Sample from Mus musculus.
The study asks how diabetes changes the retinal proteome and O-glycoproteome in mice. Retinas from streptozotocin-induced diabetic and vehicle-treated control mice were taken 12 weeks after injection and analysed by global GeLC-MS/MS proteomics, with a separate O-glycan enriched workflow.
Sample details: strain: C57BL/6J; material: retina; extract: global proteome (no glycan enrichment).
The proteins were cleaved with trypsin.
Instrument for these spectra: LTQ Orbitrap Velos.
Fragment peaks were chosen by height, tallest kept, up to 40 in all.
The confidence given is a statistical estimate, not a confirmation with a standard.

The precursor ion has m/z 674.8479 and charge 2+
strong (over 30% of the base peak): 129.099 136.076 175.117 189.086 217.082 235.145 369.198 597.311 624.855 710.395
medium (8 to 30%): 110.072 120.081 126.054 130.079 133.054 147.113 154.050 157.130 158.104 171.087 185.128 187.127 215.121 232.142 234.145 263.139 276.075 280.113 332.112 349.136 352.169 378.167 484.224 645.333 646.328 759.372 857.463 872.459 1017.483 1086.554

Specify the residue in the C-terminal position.
The residue is arginine (R).

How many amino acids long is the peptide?
Number of residues: 12.

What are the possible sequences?
YVDVLNPSGTQR [99%]

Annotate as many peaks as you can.
ion	m/z
Y immonium	136.076
y1	175.117
a2	235.145
b2	263.139
b3	378.167
y6	645.333
y7	759.372
y8	872.459
y10	1086.554
Probable second peptide in the scan: SEDC[Carbamidomethyl]FILDHGR, 2+, precursor 674.80. Ions: b2 217.082, y2 232.142, b3 332.112, y3 369.198, y4 484.224, y5 597.311, y6 710.395, y7 857.463